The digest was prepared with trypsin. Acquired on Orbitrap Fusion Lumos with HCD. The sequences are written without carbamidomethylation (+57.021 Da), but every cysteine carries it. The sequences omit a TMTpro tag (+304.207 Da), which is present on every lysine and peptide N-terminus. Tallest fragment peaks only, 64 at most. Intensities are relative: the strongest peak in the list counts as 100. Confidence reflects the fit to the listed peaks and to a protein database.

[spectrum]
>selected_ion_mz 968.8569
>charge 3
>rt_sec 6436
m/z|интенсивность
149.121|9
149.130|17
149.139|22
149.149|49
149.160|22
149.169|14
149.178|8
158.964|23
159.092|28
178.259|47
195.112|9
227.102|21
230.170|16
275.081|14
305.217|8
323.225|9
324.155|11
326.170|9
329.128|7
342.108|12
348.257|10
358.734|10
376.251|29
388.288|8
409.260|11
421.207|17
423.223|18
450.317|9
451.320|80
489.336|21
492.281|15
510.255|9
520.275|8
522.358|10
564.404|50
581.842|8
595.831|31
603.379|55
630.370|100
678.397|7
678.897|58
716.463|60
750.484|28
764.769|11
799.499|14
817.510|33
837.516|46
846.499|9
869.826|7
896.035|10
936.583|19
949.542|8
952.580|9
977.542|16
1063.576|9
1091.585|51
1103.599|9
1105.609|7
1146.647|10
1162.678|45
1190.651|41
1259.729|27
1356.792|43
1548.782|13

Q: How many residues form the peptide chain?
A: Number of residues: 20.

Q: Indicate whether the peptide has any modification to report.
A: The answer is no.

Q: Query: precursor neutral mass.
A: With 1.00728 as the proton mass, (m/z − 1.00728) × 3 = 2903.549 Da.

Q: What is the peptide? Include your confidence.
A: ALNLTCNVWGDPPPEVSWLK, 0.99

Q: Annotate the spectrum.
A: y8++ at 630.370, y1 at 451.320, b4 at 716.463, y9++ at 678.897, b3 at 603.379, b7 at 1091.585, y2 at 564.404, y4 at 837.516, y7 at 1162.678, y9 at 1356.792, b8 at 1190.651, b5 at 817.510, b1 at 376.251, y3 at 750.484, W immonium at 159.092, y8 at 1259.729, b2 at 489.336, internal-PE at 227.102, y5 at 936.583, internal-PPEV at 423.223, internal-PPPE at 421.207, b6 at 977.542, b5-H2O at 799.499, internal-CN at 275.081, b11 at 1548.782, internal-PPE at 324.155, a1 at 348.257, internal-PPEVS at 510.255, internal-PEV at 326.170, internal-PP at 195.112, tag ion at 305.217, a6 at 949.542, y7++ at 581.842, internal-PPPEV at 520.275

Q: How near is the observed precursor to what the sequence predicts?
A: The error is -0.4 ppm relative to the theoretical m/z of 968.8573.

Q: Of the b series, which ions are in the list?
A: b1, b2, b3, b4, b5, b6, b7, b8 and b11.